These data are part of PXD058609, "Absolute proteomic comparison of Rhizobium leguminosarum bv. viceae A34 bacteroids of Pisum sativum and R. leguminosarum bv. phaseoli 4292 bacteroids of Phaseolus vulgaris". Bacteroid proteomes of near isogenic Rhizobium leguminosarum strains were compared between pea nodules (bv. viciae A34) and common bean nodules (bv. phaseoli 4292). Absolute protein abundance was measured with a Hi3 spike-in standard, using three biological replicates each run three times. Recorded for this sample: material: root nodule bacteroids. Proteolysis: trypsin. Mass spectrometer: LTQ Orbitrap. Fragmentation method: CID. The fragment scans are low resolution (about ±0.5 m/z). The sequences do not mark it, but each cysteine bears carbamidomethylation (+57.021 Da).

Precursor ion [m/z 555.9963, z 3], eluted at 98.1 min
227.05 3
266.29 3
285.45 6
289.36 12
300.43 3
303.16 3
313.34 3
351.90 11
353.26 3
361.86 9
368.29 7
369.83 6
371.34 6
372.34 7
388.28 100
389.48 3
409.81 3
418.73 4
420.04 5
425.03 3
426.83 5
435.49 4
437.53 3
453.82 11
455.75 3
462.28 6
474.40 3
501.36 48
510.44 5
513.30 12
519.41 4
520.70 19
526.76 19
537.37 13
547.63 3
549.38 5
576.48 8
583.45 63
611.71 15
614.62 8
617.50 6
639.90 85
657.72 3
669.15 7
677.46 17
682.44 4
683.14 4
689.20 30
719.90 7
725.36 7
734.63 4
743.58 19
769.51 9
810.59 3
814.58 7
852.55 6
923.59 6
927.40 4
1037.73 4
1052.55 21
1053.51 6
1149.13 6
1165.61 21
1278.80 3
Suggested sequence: GAALNAIQIAELLVNR (0.99)
Mods: none | Formula: C73H128N22O22 | Calculated monoisotopic mass: 1664.9574 Da | Precursor mass error: +5.8 ppm | Cleavages seen: 8 of 15 | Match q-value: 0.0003
Explained peaks:
  289.36 y2
  388.28 y3
  501.36 y4
  614.62 y5
  743.58 y6
  372.34 y6(2+)
  814.58 y7
  677.46 y12(2+)
  769.51 y14(2+)
  313.34 b4
  852.55 b9
  426.83 b9(2+)
  923.59 b10
  1052.55 b11
  526.76 b11(2+)
  1165.61 b12
  583.45 b12(2+)
  1278.80 b13
  639.90 b13(2+)
  689.20 b14(2+)
  371.34 y3-17
  611.71 y11-18(2+) or b7
  1053.51 b11 M+1